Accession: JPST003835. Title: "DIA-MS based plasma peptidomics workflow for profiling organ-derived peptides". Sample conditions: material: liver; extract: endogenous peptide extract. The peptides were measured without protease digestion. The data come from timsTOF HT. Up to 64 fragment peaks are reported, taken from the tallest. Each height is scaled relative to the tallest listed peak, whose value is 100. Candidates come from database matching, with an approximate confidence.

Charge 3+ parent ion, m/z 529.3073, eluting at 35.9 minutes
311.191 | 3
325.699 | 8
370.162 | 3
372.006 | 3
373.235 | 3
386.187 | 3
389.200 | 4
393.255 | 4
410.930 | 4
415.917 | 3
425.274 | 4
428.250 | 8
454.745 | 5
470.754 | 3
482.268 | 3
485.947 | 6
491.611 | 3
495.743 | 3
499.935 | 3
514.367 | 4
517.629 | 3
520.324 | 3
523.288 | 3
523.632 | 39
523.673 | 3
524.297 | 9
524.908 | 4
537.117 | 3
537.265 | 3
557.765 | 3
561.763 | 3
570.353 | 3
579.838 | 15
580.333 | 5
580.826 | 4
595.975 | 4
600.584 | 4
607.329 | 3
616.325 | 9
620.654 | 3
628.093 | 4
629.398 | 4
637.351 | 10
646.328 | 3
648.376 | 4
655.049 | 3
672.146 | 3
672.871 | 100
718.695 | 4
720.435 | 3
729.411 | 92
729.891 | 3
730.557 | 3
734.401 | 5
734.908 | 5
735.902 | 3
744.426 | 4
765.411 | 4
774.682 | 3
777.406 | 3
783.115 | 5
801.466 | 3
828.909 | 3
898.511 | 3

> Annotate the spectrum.
514.367 [y4], 629.398 [y5 +D], 393.255 [y6++ +R], 523.288 [y8++ +ME], 579.838 [y9++ +L], 637.351 [y10++ +D], 672.871 [y11++ +A], 729.411 [y12++ +L], 428.250 [b4], 470.754 [b8-NH3++], 523.632 [precursor-NH3+++]

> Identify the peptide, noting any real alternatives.
1) KLADLMERDRLLL - 99%

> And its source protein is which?
Aldehyde dehydrogenase 1A1 (Aldh1a1, P24549), residues 91 to 103 (shared; other genes: 1).

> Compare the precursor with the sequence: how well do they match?
The deviation from the calculated m/z of 529.3080 is -1.3 ppm.

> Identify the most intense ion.
That's y11++ at m/z 672.871, in other words the last 11 residues (ADLMERDRLLL), charge 2+.

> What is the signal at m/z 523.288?
Ion y8++ is the peak at m/z 523.288: the last 8 residues (MERDRLLL), charge 2+.